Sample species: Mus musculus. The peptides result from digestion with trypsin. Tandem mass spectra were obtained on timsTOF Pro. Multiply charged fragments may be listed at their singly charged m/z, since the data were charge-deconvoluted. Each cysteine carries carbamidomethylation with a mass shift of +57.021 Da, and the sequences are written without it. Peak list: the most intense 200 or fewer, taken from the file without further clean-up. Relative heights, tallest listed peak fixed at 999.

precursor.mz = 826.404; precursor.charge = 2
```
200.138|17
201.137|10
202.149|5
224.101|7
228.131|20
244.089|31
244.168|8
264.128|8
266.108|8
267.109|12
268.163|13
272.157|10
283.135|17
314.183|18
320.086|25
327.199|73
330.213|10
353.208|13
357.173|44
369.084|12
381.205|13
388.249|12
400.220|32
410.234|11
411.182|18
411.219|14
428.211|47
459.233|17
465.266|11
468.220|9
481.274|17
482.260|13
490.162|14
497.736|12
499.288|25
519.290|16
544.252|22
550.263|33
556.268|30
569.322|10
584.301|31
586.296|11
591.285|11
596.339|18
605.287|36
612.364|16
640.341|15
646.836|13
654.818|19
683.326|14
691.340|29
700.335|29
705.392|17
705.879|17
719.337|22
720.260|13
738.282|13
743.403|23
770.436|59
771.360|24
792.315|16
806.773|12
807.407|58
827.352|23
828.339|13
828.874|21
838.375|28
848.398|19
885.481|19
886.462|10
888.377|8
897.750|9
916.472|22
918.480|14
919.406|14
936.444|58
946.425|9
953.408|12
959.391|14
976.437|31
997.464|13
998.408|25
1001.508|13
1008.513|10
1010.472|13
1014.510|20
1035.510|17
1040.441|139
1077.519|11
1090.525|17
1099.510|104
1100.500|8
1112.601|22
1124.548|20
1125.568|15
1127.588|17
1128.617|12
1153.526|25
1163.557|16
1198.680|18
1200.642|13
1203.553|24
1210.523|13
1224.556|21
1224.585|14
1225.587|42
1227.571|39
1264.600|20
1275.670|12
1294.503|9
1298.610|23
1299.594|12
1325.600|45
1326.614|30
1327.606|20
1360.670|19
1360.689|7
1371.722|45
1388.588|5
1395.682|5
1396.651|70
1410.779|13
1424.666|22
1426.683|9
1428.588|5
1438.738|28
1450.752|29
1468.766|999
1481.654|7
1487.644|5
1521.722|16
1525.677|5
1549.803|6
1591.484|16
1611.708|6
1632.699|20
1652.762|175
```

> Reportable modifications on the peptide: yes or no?
Yes, it bears oxidation on M9.

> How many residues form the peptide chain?
Its length is 15 residues.

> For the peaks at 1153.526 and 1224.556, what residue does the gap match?
Delta = 71.030; match: alanine (A) (residue mass 71.037).

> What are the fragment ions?
388.249: y3 | 519.290: y4 | 691.340: y6 | 838.375: y7 | 953.408: y8 | 1040.441: y9 | 1153.526: y10 | 1224.556: y11 | 1325.600: y12 | 1424.666: y13 | 228.131: b2 | 327.199: b3 | 499.288: b5 | 612.364: b6 | 411.182: y7-NH3(2+) | 976.437: y9-CH4SO | 1360.670: y13-CH4SO | 410.234: b4-H2O | 411.219: b4-NH3 | 481.274: b5-H2O | 482.260: b5-NH3 | 200.138: a2 | 1326.614: y12+i

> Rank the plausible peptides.
NLVTALSDM(ox)GDMLQK (0.98)

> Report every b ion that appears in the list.
b2, b3, b5 and b6.

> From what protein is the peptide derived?
Collagen alpha-1(XV) chain (Col15a1, O35206), residues 1112 to 1126.

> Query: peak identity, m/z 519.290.
m/z 519.290 corresponds to y4, i.e. the last 4 residues (MLQK), charge 1+.